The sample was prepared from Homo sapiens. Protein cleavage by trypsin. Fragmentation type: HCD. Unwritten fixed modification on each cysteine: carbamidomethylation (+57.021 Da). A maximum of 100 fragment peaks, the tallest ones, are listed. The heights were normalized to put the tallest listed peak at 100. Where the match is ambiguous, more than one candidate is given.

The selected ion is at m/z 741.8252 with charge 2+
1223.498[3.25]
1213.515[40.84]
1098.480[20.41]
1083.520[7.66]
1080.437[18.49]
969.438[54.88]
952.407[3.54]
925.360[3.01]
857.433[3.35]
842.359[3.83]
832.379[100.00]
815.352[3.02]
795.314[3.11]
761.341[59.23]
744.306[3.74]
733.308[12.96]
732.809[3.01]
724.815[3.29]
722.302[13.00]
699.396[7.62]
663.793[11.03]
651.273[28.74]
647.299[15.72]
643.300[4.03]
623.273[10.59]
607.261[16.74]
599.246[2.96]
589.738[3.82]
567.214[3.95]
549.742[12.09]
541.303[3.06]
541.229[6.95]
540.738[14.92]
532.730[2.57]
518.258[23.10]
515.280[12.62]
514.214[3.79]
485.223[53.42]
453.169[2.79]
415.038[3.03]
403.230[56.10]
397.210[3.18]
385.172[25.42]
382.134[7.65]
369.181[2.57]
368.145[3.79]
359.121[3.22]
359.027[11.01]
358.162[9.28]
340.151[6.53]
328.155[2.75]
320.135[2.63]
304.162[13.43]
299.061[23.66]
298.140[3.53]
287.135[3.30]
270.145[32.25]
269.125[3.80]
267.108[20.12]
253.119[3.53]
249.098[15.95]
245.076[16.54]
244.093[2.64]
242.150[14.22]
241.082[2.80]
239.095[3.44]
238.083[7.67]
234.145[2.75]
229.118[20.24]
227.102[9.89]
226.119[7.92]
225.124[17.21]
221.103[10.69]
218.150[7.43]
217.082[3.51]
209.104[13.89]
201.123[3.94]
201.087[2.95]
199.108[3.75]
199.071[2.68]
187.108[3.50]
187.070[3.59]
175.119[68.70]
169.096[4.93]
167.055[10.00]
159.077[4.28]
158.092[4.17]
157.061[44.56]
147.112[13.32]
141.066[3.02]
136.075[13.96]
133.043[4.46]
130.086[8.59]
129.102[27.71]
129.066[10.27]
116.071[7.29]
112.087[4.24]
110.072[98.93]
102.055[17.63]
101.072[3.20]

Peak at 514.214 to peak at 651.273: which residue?
Delta = 137.059; match: histidine (H) (residue mass 137.059).

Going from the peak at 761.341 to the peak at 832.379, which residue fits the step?
They sit 71.038 apart, and that matches alanine (A) (residue mass 71.037).

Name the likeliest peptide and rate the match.
(+42.01)-NIDEHANEDVER
Estimated probability: 99%

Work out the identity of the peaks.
{"832.38": "y(7)", "110.07": "imm(H)", "175.12": "y(1)", "761.34": "y(6)", "403.23": "y(3)", "969.44": "y(8)", "485.22": "y(8)++", "157.06": "b(1)", "1213.52": "y(10)", "270.15": "b(2)", "651.27": "b(5)", "385.17": "b(3)", "518.26": "y(4)", "1098.48": "y(9)", "229.12": "int. ID", "267.11": "int. EH", "102.06": "imm(E)", "607.26": "y(10)++", "245.08": "int. DE", "249.10": "int. EH-H2O", "647.30": "y(5)", "540.74": "y(9)-H2O++", "242.15": "a(2)", "209.10": "int. HA", "304.16": "y(2)", "733.31": "parent-NH3++", "549.74": "y(9)++", "663.79": "y(11)++", "623.27": "a(5)", "129.07": "a(1)", "358.16": "int. IDE", "382.13": "int. DEH", "541.23": "y(9)-NH3++", "340.15": "int. IDE-H2O", "112.09": "imm(R-NH3)", "158.09": "y(1)-NH3", "201.12": "int. ID-CO", "514.21": "b(4)", "368.15": "b(3)-NH3", "952.41": "y(8)-NH3", "253.12": "b(2)-NH3", "217.08": "int. DE-CO", "287.14": "y(2)-NH3", "359.12": "int. NED", "815.35": "y(7)-NH3", "244.09": "int. NE"}

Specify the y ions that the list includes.
y1, y2, y3, y4, y5, y6, y7, y8, y9, y10 and y11.

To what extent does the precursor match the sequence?
The calculated m/z equals 741.8264; accordingly, the error equals -1.6 ppm.

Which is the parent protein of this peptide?
Ras-related protein Rab-10 (RAB10, P61026), residues 106 to 117.

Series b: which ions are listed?
b1, b2, b3, b4 and b5.